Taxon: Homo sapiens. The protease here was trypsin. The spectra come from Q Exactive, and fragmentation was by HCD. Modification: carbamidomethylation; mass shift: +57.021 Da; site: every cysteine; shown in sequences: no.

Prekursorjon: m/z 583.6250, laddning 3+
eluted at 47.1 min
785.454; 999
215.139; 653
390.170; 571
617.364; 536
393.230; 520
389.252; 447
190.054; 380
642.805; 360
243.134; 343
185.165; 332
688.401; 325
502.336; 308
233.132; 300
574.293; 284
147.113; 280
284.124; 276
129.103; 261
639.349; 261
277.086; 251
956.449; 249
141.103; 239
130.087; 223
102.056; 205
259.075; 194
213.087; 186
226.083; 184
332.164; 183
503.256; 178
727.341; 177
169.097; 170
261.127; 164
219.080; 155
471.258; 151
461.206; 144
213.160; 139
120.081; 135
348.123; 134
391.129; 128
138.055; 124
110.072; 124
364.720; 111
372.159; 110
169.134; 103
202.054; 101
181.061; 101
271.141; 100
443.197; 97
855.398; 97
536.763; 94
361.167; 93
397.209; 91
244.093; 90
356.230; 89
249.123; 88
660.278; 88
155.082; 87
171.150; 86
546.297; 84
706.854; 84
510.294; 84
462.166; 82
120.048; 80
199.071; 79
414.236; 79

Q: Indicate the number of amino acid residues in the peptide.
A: Residue count: 14.

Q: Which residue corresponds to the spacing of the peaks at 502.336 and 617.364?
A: gap=115.028; residue=aspartate (D); residue mass=115.027

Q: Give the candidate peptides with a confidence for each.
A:
1. LEM(ox)IAM(ox)ENPADLK(gg)K: near certain, 99%

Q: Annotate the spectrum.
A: y(1) (147.113), y(2) (389.252), y(3) (502.336), y(4) (617.364), y(5) (688.401), y(6) (785.454), y(6)++ (393.230), b(2) (243.134), b(3) (390.170), b(4) (503.256), b(5) (574.293), y(1)-H2O (129.103), y(1)-NH3 (130.087), b(3)-H2O (372.159), b(5)-CH4SO (510.294), a(2) (215.139), a(5) (546.297), internal PA-CO (141.103), internal PA (169.097), internal AM(ox) (219.080), internal EN-H2O (226.083), internal M(ox)I-CO (233.132), internal EN (244.093), internal EM(ox)-H2O (259.075), internal M(ox)I (261.127), internal EM(ox) (277.086), internal PAD (284.124), internal M(ox)IA (332.164), internal AM(ox)E (348.123), internal LK(gg) (356.230), internal M(ox)EN (391.129), internal PADL (397.209), internal EM(ox)IA (461.206), internal AM(ox)EN (462.166), internal DLK(gg) (471.258), internal PADLK(gg) (639.349), immonium E (102.056)

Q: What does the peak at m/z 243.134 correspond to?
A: m/z: 243.134 | Ion: b(2) | Description: the first 2 residues (LE), charge 1+

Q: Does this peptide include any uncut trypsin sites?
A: Missed cleavages: none.

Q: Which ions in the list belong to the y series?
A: y1, y2, y3, y4, y5 and y6.